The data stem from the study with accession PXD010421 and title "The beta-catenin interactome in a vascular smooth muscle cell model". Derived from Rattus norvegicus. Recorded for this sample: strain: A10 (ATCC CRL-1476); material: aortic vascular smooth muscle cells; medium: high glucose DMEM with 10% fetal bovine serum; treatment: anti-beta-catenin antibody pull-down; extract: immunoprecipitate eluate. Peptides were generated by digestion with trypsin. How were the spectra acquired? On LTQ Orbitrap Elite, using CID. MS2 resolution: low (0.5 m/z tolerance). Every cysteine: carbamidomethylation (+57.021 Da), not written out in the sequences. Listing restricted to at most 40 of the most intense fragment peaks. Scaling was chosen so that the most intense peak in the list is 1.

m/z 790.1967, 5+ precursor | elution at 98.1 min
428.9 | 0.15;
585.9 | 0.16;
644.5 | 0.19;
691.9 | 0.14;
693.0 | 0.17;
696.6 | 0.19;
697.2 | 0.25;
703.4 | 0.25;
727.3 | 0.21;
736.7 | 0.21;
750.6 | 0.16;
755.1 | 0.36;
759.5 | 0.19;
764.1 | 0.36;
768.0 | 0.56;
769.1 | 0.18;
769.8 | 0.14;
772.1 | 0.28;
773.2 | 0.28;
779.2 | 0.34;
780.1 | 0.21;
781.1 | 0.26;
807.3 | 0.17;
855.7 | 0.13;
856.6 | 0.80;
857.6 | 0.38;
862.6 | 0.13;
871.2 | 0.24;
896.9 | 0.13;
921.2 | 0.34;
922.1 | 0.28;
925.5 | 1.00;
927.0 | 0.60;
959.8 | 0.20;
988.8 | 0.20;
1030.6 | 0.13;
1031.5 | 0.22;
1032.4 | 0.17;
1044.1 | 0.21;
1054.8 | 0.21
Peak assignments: 644.5 = y6; 759.5 = y7 +D; 856.6 = y8 +P; 428.9 = y8^2+; 585.9 = y11^2+ +VSK; 693.0 = y13^2+ +VD; 750.6 = y14^2+ +D; 871.2 = y16^2+ +QI; 1054.8 = b17^2+; 779.2 = b19^3+ +VQ; 1031.5 = b26^3+; 736.7 = b18^3+ or b12^2+; 988.8 = b25^3+ or y18^2+; 857.6 = y8 iso1
Suggested sequence: LHDEEIQELQAQIQEQHVQIDVDVSKPDLTAALR plus a potassium ion in place of a proton (+37.956 Da), site not determined
Match confidence: low, 40%
Close rivals: none
Measured neutral mass: 3945.947 Da